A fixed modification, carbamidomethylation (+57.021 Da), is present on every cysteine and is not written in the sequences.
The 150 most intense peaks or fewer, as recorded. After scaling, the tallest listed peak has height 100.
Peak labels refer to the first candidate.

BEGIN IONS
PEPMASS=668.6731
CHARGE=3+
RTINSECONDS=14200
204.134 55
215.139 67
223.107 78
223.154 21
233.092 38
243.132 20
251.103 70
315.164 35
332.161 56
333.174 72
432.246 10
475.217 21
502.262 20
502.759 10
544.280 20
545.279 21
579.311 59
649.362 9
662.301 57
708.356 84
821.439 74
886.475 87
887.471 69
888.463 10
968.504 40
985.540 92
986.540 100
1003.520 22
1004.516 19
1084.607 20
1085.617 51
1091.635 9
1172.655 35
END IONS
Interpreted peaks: y2 = 204.13, y3 = 333.17, y4 = 432.25, y5 = 579.31, y6 = 708.36, y7 = 821.44, y8 = 968.50, b2 = 243.13, y3-H2O = 315.16, b4-H2O = 475.22, a2 = 215.14
Assignment: EISYISTGGGAFLEFVEGK 90%
PTMs: none | Calculated monoisotopic mass: 2002.9888 Da | Precursor error: +4.3 ppm | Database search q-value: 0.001 | Protein match: Phosphoglycerate kinase (pgk, Q88D64) | Position in protein: 355-373 | Precursor neutral mass: 2002.997 Da

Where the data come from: Source organism: Pseudomonas putida KT2440. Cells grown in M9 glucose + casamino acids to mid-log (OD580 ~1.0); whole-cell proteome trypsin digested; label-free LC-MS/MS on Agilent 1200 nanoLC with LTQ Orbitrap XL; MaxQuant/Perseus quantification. Conditions of this sample: strain: PaW85 (KT2440 isogenic); material: whole cells; genotype: rluA deletion; medium: M9 glucose + casamino acids; time: mid-log phase. Digested with trypsin. Acquisition instrument: LTQ Orbitrap XL.